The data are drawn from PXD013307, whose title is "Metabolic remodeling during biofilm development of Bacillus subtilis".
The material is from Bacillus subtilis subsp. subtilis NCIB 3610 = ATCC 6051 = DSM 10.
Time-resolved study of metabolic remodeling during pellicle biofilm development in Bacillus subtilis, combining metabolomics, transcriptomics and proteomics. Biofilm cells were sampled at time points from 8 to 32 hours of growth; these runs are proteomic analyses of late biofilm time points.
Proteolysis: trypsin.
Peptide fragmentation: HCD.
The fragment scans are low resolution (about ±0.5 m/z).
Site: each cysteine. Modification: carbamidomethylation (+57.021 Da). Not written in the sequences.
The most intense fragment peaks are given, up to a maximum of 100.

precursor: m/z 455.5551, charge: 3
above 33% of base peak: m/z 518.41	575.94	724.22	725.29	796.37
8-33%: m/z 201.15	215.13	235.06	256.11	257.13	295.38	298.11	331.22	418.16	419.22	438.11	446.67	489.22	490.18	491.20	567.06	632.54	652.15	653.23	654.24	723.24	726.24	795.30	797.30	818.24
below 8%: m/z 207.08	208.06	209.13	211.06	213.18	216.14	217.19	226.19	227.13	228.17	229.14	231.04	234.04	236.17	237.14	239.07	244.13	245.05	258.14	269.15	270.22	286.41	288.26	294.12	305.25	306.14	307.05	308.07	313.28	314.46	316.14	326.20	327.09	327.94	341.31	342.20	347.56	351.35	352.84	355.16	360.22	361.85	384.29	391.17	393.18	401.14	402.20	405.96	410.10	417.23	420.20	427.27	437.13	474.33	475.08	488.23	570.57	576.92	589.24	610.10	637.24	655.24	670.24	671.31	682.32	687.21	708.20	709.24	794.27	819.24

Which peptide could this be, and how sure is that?
  TLDSIMDEERR (prob. 99%)

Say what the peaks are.
215.13 [b2] | 295.38 [y4++] | 331.22 [y2] | 417.23 [b4] | 418.16 [y6++] | 518.41 [y8++] | 575.94 [y9++] | 589.24 [y4] | 632.54 [y10++]

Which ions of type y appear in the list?
y2, y4, y6, y8, y9 and y10.

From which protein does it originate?
DNA polymerase III PolC-type (polC, P13267), residues 227 to 237.

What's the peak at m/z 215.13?
The signal at m/z 215.13 corresponds to b2, namely the first 2 residues (TL), charge 1+.

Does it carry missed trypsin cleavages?
1 missed: after R10.